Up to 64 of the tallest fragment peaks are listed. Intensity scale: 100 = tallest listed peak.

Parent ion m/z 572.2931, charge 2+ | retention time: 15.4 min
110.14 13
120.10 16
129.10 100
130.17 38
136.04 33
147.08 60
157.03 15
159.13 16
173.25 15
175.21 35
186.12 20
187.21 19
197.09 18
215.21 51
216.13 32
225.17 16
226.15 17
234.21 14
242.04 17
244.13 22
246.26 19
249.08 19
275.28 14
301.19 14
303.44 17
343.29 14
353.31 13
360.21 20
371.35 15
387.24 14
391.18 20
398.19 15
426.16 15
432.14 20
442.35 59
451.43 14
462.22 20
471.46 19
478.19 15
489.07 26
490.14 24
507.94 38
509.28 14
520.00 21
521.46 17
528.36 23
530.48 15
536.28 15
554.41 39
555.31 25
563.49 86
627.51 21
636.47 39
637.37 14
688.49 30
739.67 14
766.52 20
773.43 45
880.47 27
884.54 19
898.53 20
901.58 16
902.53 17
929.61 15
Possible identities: {"EIQHFENVK": 0.99}
Mods: none | Calculated mass: 1142.5720 Da | Share of listed intensity explained: 41% | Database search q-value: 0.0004 | From protein: Periplasmic chaperone PpiD (ppiD, P57550) | Order taken from the database: F5-E6
Ion assignments: [(110.14, "imm. H"), (120.10, "imm. F"), (129.10, "y1-H2O"), (147.08, "y1"), (215.21, "a2"), (225.17, "b2-H2O"), (246.26, "y2"), (343.29, "a3 or y3-NH3"), (353.31, "b3-H2O"), (360.21, "y3"), (371.35, "b3"), (387.24, "y6 2+"), (451.43, "y7 2+"), (507.94, "y8 2+"), (563.49, "p-H2O 2+"), (636.47, "y5"), (773.43, "y6"), (880.47, "b7-H2O"), (898.53, "b7"), (901.58, "y7")]

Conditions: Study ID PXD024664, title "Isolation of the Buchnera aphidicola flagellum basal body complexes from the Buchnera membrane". The biological source of the sample is Buchnera aphidicola str. APS (Acyrthosiphon pisum). Conditions of this sample: strain: APS (symbiont of Acyrthosiphon pisum); material: Buchnera cells isolated from pea aphids; host: Acyrthosiphon pisum line LSR1, 4th instar. Digestion: trypsin. Mass spectrometer: Orbitrap Fusion. Low-resolution MS/MS; allow 0.5 m/z on fragment masses.